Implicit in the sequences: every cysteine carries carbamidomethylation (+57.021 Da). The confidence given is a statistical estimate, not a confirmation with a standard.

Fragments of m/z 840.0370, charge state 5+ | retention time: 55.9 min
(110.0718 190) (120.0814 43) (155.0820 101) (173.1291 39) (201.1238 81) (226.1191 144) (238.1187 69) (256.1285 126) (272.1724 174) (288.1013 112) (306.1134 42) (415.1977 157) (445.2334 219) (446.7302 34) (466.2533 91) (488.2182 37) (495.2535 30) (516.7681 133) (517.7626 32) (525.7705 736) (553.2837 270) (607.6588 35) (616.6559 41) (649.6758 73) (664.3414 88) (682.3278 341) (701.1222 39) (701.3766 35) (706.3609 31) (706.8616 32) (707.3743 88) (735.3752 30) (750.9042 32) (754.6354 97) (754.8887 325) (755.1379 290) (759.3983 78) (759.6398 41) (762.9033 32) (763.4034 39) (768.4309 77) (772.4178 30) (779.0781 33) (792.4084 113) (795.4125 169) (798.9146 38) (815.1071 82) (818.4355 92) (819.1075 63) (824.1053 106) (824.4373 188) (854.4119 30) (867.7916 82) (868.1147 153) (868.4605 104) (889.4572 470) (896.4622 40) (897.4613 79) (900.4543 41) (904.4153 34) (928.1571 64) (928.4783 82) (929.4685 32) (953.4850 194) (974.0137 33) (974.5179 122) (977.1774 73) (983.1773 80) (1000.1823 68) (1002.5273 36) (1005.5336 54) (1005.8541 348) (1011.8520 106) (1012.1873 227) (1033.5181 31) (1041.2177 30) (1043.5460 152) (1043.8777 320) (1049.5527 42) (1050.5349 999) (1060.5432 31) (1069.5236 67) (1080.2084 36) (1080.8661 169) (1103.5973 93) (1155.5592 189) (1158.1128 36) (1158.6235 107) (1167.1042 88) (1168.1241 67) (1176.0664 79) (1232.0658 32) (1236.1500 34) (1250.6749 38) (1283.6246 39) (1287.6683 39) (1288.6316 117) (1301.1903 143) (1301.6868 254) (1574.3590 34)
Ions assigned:
110.0718	Imm-H
120.0814	Imm-F
238.1187	int(PGT-H2O)
256.1285	int(PGT)
272.1724	y2
446.7302	b7++
466.2533	y4
516.7681	y10-H2O++
525.7705	y10++
553.2837	y5
616.6559	b15+++
649.6758	b16+++
682.3278	y6
706.3609	b11++
706.8616	b11++ isotope
762.9033	b12++
763.4034	b12++ isotope
795.4125	y7
824.1053	b21+++
824.4373	b21+++ isotope
867.7916	b22+++
896.4622	y8
953.4850	y9
974.0137	b16++
1005.5336	b8
1011.8520	b26+++
1012.1873	b26+++ isotope
1033.5181	y10-NH3
1049.5527	b27+++
1050.5349	y10
1158.1128	b20-H2O++
1158.6235	b20-NH3++
1283.6246	b10
1301.1903	b22++
1301.6868	b22++ isotope
Peptide call: GSRKWNYIYDKLSVHVTALTHMPTFSIPGTLESGHPR [0.99]
Calculated mass: 4195.1426 Da
From protein: Sialic acid-binding Ig-like lectin 12 (SIGLEC12, Q96PQ1)
Residues: 253-289
Observed mass: 4195.149 Da
Residues whose order the peaks leave open: G1-Y7, Y9-D10, S13-H15, T17-H21, P23-S26, G34-H35, P36-R37

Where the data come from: Organism(s): Homo sapiens. Cleavage enzyme: trypsin. Tandem mass spectra were obtained by HCD.